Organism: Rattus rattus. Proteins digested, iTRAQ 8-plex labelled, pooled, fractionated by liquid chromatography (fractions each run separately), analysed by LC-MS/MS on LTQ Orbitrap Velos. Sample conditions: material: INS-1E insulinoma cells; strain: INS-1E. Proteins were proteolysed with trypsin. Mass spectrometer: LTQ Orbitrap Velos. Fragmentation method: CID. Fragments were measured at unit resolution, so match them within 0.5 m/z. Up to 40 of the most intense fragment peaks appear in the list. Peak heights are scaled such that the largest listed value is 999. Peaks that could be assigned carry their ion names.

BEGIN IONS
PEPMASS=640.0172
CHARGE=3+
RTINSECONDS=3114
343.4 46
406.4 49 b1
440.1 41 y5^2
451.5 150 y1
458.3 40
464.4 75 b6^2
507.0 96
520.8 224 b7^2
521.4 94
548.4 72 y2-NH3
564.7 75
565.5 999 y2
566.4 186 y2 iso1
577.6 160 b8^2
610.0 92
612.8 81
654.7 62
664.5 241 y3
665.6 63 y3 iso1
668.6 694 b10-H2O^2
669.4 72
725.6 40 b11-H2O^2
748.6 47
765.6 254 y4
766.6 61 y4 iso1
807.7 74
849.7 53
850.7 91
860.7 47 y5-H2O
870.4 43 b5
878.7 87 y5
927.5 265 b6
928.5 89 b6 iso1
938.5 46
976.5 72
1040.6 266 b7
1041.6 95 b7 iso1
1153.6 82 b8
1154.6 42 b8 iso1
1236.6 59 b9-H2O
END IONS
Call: (itraq8)-TSDDM(ox)GLLTVNK(itraq8), confident
Elemental formula: C67[13C]14H140N20[15N]2O28S
Mass error: -2.1 ppm
Bonds covered: 8 of 11
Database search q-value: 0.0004
From protein: Bifunctional epoxide hydrolase 2 (Ephx2, P80299)
Position in protein: 409-420
Observed mass: 1917.030 Da
Order taken from the database: S2-M5